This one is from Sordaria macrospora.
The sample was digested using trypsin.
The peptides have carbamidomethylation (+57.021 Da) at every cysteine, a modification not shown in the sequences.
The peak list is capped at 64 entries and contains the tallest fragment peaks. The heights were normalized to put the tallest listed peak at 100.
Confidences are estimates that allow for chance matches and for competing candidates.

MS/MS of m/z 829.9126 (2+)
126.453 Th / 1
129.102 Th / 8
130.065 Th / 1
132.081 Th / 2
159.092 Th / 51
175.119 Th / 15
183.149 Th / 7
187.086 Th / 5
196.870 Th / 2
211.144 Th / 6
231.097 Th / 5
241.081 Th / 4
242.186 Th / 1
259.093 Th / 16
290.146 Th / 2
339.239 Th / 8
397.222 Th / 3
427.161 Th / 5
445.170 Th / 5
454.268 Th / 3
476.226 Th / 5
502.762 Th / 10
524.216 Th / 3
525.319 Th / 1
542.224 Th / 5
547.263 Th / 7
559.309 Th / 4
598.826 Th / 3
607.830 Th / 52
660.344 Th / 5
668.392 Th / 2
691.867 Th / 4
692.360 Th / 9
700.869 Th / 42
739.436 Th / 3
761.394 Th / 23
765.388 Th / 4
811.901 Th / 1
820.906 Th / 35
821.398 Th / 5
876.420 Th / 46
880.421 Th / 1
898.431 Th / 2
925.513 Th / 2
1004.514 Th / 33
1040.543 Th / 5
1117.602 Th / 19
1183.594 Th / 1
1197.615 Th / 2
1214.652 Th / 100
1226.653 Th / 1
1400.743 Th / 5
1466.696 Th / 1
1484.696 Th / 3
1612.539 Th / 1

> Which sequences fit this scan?
1) EEWPLKDTLAWDR	99%

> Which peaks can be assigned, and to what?
y1 +R = 175.119, y2 +D = 290.146, y3 +W = 476.226, y4 +A = 547.263, y5 +L = 660.344, y6 +T = 761.394, y7 +D = 876.420, y8 +K = 1004.514, y8++ = 502.762, y9 +L = 1117.602, y9++ = 559.309, y10 +P = 1214.652, y10++ = 607.830, y11 +W = 1400.743, y11++ = 700.869, y12++ +E = 765.388, b2 +EE = 259.093, b3 +W = 445.170, b4 +P = 542.224, b7 +LKD = 898.431, b10 +TLA = 1183.594, b12 +WD = 1484.696, y10-NH3 = 1197.615, y10-H2O++ = 598.826, y11-H2O++ = 691.867, y11-NH3++ = 692.360, b2-H2O = 241.081, b3-H2O = 427.161, b4-H2O = 524.216, b7-H2O = 880.421, b12-H2O = 1466.696, a2 = 231.097, prec-H2O++ = 820.906, prec-NH3++ = 821.398, int. PL-CO = 183.149, int. PL = 211.144, int. LK = 242.186, int. PLK = 339.239, int. WPL = 397.222, int. PLKD = 454.268, int. WPLK = 525.319, imm W = 159.092

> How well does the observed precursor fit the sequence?
By calculation the m/z is 829.9123, which means an error of +0.4 ppm.

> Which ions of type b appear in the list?
b2, b3, b4, b7, b10 and b12.

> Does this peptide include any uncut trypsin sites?
Missed cleavages: 1; C-terminal to K6.

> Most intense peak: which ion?
At m/z 1214.652 the ion is y10, which denotes the last 10 residues (PLKDTLAWDR), charge 1+.